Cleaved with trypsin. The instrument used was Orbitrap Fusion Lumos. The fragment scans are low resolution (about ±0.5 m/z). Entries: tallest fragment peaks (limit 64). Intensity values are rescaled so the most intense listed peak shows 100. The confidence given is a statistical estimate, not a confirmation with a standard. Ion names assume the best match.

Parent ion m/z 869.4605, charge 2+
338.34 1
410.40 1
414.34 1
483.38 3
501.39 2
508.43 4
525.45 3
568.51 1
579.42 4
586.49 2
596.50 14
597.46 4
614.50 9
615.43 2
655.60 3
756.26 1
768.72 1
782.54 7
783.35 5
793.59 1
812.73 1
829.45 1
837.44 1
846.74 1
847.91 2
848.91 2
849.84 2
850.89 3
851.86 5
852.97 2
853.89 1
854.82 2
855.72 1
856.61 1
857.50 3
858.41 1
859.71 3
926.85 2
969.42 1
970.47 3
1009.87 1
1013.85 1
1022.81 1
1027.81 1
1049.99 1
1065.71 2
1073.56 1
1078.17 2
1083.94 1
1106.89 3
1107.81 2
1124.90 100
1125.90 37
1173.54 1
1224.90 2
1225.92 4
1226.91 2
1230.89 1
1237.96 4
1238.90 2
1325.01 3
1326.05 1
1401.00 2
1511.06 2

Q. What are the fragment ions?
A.
mz,ion
508.43,y4
655.60,y5 +F
926.85,y8 +GTI
1124.90,y10 +PT
1237.96,y11 +I
1325.01,y12 +S
501.39,b5
614.50,b6 +I
970.47,b10
1106.89,y10-H2O
483.38,b5-H2O
596.50,b6-H2O
615.43,b6 isotope
1125.90,y10 isotope
1238.90,y11 isotope
1326.05,y12 isotope

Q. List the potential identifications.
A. NIDASIPTGTIFGIYR [99%]

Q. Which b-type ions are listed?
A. b5, b6 and b10.

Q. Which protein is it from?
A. fructose-bisphosphatase (SELMODRAFT_106738, D8S215), residues 114 to 129; number of other genes with the same peptide: 1.